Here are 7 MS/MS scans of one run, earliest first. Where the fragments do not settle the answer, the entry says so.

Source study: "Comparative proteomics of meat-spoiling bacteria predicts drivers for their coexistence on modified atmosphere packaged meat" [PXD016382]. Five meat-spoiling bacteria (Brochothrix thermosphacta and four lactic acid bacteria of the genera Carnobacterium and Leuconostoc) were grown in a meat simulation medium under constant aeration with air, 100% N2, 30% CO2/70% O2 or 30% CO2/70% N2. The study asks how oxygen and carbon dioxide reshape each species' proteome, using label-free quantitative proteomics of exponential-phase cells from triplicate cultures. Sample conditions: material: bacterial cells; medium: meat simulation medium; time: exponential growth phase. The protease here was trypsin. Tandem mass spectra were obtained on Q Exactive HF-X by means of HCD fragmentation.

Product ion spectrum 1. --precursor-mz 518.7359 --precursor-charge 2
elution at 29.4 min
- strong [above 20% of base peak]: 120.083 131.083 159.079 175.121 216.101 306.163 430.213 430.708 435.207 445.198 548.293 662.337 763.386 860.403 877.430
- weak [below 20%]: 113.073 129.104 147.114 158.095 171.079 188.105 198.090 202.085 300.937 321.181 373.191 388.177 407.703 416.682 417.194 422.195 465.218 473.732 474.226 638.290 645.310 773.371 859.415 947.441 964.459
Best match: FGGHAMDSSK (very likely, 90%)
Molecular formula: C43H65N13O15S | Monoisotopic mass: 1035.4444 Da | Bond coverage: 6 of 9 | Taxon: Leuconostoc gelidum
Ions assigned: 120.083 is immonium F; 129.104 is y1-H2O; 147.114 is y1; 321.181 is y3; 388.177 is y7 2+; 416.682 is y8 2+; 445.198 is y9 2+; 638.290 is y6

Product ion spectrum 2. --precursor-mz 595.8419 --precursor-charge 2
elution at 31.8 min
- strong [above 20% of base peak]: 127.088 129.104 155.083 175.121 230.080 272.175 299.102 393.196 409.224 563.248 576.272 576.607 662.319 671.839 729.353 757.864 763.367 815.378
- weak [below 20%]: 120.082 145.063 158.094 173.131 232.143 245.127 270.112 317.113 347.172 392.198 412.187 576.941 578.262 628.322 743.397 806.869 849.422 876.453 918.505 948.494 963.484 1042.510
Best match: KIVYTPTDPR selected as M+1 (likely, 75%)
Ions assigned: 158.094 is y1-NH3; 175.121 is y1; 272.175 is y2; 849.422 is y7; 918.505 is b8; 948.494 is y8

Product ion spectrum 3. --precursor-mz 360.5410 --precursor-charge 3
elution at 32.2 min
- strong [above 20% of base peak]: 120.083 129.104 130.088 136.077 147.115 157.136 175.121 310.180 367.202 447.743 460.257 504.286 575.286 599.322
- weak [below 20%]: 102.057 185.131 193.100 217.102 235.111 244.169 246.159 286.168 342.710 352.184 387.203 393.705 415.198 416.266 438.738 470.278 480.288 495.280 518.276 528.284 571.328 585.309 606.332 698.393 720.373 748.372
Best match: AIREELGYK selected as M+1 (near certain, 99%)
Molecular formula: C48H79N13O15 | Monoisotopic mass: 1077.5819 Da | Bond coverage: 7 of 8 | Taxon: Leuconostoc gasicomitatum
Ions assigned: 102.057 is immonium E; 129.104 is y1-H2O; 130.088 is y1-NH3; 136.077 is immonium Y; 147.115 is y1; 157.136 is a2; 185.131 is b2; 310.180 is y2; 367.202 is y3; 415.198 is internal-REE; 438.738 is y7-H2O 2+; 447.743 is y7 2+; 470.278 is b4; 480.288 is y4; 495.280 is y8-H2O 2+; 504.286 is y8 2+; 528.284 is internal-IREE; 571.328 is a5; 599.322 is b5

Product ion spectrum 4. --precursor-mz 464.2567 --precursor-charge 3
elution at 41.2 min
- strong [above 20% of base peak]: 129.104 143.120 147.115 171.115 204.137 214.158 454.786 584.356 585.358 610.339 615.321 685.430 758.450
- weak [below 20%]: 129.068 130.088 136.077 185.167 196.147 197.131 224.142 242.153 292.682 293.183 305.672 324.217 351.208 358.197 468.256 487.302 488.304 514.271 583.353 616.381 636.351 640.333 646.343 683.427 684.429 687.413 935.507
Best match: VGAEVHDGD(-h2o)ILVGK (long shot, 30%) / VGAEVHD(-h2o)GDILVGK (long shot, 10%)
The doubt is over which residue is modified.
Ions assigned (first sequence): 129.104 is a2; 130.088 is y1-NH3; 147.115 is y1; 204.137 is y2; 468.256 is y9 2+; 646.343 is y13 2+; 935.507 is y9

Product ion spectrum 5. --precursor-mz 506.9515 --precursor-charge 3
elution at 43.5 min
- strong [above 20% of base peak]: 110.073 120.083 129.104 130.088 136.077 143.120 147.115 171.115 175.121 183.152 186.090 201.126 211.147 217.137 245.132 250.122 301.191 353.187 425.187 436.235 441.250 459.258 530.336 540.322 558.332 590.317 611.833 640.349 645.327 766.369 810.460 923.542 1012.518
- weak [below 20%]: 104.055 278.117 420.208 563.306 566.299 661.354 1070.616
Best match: VANYFIAVHTTPGK selected as M+1 (near certain, 99%)
Molecular formula: C71H108N18O19 | Monoisotopic mass: 1516.8038 Da | Bond coverage: 7 of 13 | Taxon: Leuconostoc gasicomitatum
Ions assigned: 110.073 is immonium H; 120.083 is immonium F; 129.104 is y1-H2O; 130.088 is y1-NH3; 136.077 is immonium Y; 143.120 is a2; 147.115 is y1; 171.115 is b2; 301.191 is y3; 425.187 is internal-NYF; 640.349 is y6; 810.460 is y8; 923.542 is y9; 1070.616 is y10

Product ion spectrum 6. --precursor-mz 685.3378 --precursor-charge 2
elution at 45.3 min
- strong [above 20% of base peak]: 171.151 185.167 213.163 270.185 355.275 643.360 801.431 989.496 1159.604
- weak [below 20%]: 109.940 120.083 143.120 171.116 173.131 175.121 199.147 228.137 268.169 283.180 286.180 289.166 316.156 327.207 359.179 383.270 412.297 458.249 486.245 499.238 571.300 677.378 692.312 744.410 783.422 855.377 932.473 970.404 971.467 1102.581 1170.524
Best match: VVSLDYPMSSDR selected as M+1 (near certain, 99%)
Molecular formula: C58H93N15O21S | Monoisotopic mass: 1367.6391 Da | Bond coverage: 6 of 11 | Taxon: Leuconostoc gasicomitatum
Ions assigned: 171.151 is a2; 175.121 is y1; 199.147 is b2; 268.169 is b3-H2O; 286.180 is b3; 692.312 is y6; 855.377 is y7; 970.404 is y8; 1170.524 is y10

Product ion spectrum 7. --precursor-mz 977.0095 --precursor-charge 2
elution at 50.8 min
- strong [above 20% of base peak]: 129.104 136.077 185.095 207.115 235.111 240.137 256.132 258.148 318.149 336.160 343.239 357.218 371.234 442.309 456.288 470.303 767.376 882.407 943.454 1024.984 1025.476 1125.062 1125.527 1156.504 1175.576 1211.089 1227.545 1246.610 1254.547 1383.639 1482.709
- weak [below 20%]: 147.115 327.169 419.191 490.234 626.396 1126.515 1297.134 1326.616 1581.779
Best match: LSGIVVGVAMNTQDEYQK selected as M+1 (very likely, 90%)
Molecular formula: C84H138N22O29S | Monoisotopic mass: 1950.9721 Da | Bond coverage: 9 of 17
Ions assigned: 129.104 is y1-H2O; 136.077 is immonium Y; 147.115 is y1; 240.137 is b3-H2O; 258.148 is b3; 343.239 is a4; 357.218 is internal-SGIV; 371.234 is b4; 442.309 is a5; 470.303 is b5; 626.396 is b7; 1025.476 is y8; 1156.504 is y9; 1227.545 is y10; 1326.616 is y11; 1383.639 is y12; 1482.709 is y13; 1581.779 is y14